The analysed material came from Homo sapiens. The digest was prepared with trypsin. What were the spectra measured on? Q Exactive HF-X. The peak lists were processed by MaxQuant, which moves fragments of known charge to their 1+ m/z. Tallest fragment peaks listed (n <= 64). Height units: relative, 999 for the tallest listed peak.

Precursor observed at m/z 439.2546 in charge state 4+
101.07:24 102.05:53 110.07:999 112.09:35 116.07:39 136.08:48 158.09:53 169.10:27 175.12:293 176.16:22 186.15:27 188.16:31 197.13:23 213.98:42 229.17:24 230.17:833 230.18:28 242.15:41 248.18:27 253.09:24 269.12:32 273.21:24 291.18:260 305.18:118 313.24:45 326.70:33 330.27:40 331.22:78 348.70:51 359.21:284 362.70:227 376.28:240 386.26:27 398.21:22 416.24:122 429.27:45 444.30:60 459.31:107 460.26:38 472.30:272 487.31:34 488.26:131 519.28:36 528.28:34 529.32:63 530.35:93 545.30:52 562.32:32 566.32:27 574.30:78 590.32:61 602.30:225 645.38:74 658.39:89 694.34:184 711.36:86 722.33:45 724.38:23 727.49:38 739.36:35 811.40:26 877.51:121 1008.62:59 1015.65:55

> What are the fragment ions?
175.12 [y1 +R]; 545.30 [y4 +QLE]; 658.39 [y5 +L]; 1015.65 [y6 +K(+229.16)]; 359.21 [b1 +(+229.16)-E]; 488.26 [b2 +E]; 602.30 [b3 +N]; 739.36 [b4 +H]; 158.09 [y1-NH3]; 528.28 [y4-NH3]; 722.33 [b4-NH3]; 331.22 [a1]; 460.26 [a2]; 574.30 [a3]; 711.36 [a4]; 101.07 [immonium Q]; 102.05 [immonium E]; 110.07 [immonium H]; 112.09 [immonium R-NH3]; 230.17 [cleaved tag]

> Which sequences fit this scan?
(+229.16)-EENHK(+229.16)LQLER
Match confidence: 0.99

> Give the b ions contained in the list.
b1, b2, b3 and b4.

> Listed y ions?
y1, y4, y5 and y6.

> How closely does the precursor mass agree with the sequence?
Calculation gives m/z 439.2545, hence an error of +0.3 ppm.

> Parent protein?
Periplakin (PPL, O60437), residues 1563 to 1572.